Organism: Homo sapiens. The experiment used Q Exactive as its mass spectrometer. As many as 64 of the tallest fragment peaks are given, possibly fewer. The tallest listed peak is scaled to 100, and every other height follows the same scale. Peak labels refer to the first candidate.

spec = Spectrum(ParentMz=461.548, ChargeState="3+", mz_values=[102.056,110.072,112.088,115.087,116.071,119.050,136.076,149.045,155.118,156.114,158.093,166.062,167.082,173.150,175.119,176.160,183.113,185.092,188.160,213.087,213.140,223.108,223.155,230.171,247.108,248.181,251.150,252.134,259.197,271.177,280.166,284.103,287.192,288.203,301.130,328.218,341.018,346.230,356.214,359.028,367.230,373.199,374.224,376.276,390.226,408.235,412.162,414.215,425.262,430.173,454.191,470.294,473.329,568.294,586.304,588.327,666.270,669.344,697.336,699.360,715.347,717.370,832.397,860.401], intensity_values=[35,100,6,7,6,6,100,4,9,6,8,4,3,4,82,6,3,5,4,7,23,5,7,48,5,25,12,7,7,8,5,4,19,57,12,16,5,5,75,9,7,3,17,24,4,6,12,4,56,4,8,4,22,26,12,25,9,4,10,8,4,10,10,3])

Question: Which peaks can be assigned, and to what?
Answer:
y1: 175.12
y2: 288.20
y3: 425.26
y4: 588.33
y5: 717.37
y6: 832.40
b1: 287.19
b2: 454.19
b4: 666.27
y1-17: 158.09
y2-17: 271.18
y3-17: 408.24
y5-18: 699.36
b2-98: 356.21
b4-98: 568.29
b5-98: 697.34
b6-98: 860.40
a1: 259.20
PD-28 internal: 185.09
PD internal: 213.09
HL-28 internal: 223.16
HL internal: 251.15
YH internal: 301.13
EYH-18 internal: 412.16
YHL internal: 414.22
EYH internal: 430.17
E immonium: 102.06
H immonium: 110.07
R-17 immonium: 112.09
Y immonium: 136.08
tag ion: 230.17

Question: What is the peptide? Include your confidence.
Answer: [TMT6plex]-GS[Phospho]PDEYHLR, confident, 99%